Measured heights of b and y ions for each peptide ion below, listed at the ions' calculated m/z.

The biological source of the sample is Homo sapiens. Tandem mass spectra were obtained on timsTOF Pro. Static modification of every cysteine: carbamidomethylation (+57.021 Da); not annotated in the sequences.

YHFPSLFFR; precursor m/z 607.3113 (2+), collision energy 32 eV
- picco 301.13: 69.3 b2
- picco 448.20: 100.0 b3
- picco 582.34: 59.7 y4
- picco 766.42: 47.4 y6
- picco 913.49: 50.9 y7

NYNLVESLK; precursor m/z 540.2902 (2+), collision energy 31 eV
- picco 278.11: 56.7 b2
- picco 347.23: 43.3 y3
- picco 392.16: 61.7 b3
- picco 476.27: 43.3 y4
- picco 575.34: 100.0 y5
- picco 688.42: 93.6 y6
- picco 802.47: 85.1 y7
- picco 965.53: 36.9 y8

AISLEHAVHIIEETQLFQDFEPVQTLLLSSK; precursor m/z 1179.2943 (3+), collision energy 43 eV
- picco 434.26: 60.6 y4
- picco 722.38: 53.6 b7
- picco 761.48: 100.0 y7
- picco 772.41: 90.5 b14++
- picco 836.44: 64.6 b15++
- picco 889.54: 66.2 y8
- picco 892.98: 37.8 b16++
- picco 958.51: 32.3 b9
- picco 1085.66: 54.3 y10
- picco 1088.06: 88.2 b19++
- picco 1161.59: 44.9 b20++
- picco 1176.60: 57.5 y20++
- picco 1214.70: 70.1 y11
- picco 1226.11: 31.5 b21++
- picco 1442.76: 32.3 b13
- picco 1476.79: 26.0 y13
- picco 1495.27: 55.9 b26++

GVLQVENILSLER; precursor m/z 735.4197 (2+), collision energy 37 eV
- picco 617.36: 92.6 y5
- picco 730.45: 100.0 y6
- picco 740.39: 86.3 b7
- picco 844.49: 69.5 y7
- picco 1072.60: 22.1 y9

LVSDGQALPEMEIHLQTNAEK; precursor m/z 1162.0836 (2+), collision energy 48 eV
- picco 562.28: 62.6 y5
- picco 600.30: 70.5 b6
- picco 671.34: 37.4 b7
- picco 690.34: 61.9 y6
- picco 784.42: 100.0 b8
- picco 803.43: 22.3 y7
- picco 940.48: 66.9 y8
- picco 1010.52: 54.7 b10
- picco 1442.69: 29.5 y12
- picco 1539.75: 58.3 y13

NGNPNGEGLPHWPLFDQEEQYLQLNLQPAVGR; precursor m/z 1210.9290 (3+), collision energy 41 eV
- picco 232.14: 51.8 y2
- picco 499.30: 82.1 y5
- picco 554.23: 57.1 b6
- picco 627.36: 66.1 y6
- picco 686.39: 79.4 y12++
- picco 740.44: 79.4 y7
- picco 854.48: 66.1 y8
- picco 943.49: 53.6 y16++
- picco 967.57: 76.8 y9
- picco 1095.63: 100.0 y10
- picco 1268.58: 51.8 b22++
- picco 1502.71: 93.8 b26++

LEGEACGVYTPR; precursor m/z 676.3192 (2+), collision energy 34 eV
- picco 243.13: 52.4 b2
- picco 272.17: 81.6 y2
- picco 373.22: 54.6 y3
- picco 429.20: 56.7 b4
- picco 500.24: 34.6 b5
- picco 536.28: 18.9 y4
- picco 635.35: 13.0 y5
- picco 692.37: 91.4 y6
- picco 852.40: 80.5 y7
- picco 923.44: 43.8 y8
- picco 1052.48: 30.8 y9
- picco 1109.50: 100.0 y10

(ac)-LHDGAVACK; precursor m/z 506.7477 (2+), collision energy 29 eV
- picco 307.14: 49.2 y2
- picco 378.18: 100.0 y3
- picco 465.21: 37.0 b4
- picco 477.25: 56.6 y4
- picco 635.31: 43.4 b6
- picco 706.35: 21.7 b7
- picco 866.38: 62.9 b8

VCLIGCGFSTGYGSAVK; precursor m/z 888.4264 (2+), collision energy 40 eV
- picco 260.11: 84.9 b2
- picco 373.19: 100.0 b3
- picco 404.25: 67.7 y4
- picco 461.27: 52.5 y5
- picco 624.34: 76.8 y6
- picco 681.36: 84.9 y7
- picco 703.33: 51.5 b6
- picco 782.40: 68.7 y8
- picco 869.44: 53.5 y9
- picco 994.45: 86.9 b9
- picco 1016.50: 85.8 y10
- picco 1073.53: 73.7 y11
- picco 1233.56: 81.8 y12
- picco 1290.58: 27.3 y13
- picco 1516.75: 74.8 y15

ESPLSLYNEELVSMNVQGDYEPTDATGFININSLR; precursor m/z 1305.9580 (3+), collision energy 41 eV
- picco 489.28: 17.3 y4
- picco 627.33: 65.3 b6
- picco 716.40: 84.2 y6
- picco 759.90: 85.1 y14++
- picco 790.40: 59.0 b7
- picco 829.49: 66.2 y7
- picco 904.44: 9.4 b8
- picco 976.56: 17.3 y8
- picco 1056.01: 98.4 y19++
- picco 1134.63: 41.7 y10
- picco 1205.66: 59.0 y11
- picco 1271.60: 100.0 y23++
- picco 1320.69: 74.0 y12
- picco 1374.68: 58.3 b12
- picco 1377.67: 40.9 y25++
- picco 1518.79: 25.2 y14

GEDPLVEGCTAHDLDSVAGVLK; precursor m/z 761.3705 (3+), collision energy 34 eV
- picco 302.10: 57.9 b3
- picco 416.29: 57.2 y4
- picco 487.32: 67.9 y5
- picco 512.24: 74.2 b5
- picco 586.39: 42.8 y6
- picco 611.30: 63.5 b6
- picco 663.36: 62.9 y13++
- picco 673.42: 42.1 y7
- picco 771.88: 30.8 y15++
- picco 788.45: 34.6 y8
- picco 836.40: 75.5 y16++
- picco 848.86: 61.6 b16++
- picco 885.94: 100.0 y17++
- picco 901.54: 14.5 y9
- picco 991.01: 69.2 y19++
- picco 1016.56: 76.7 y10
- picco 1048.52: 62.3 y20++
- picco 1068.50: 83.0 b21++
- picco 1153.62: 10.7 y11
- picco 1325.71: 21.4 y13

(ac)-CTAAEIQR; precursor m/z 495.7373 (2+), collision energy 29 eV
- picco 375.13: 28.8 b3
- picco 416.26: 47.0 y3
- picco 446.17: 53.4 b4
- picco 545.30: 100.0 y4
- picco 616.34: 71.2 y5
- picco 687.38: 48.7 y6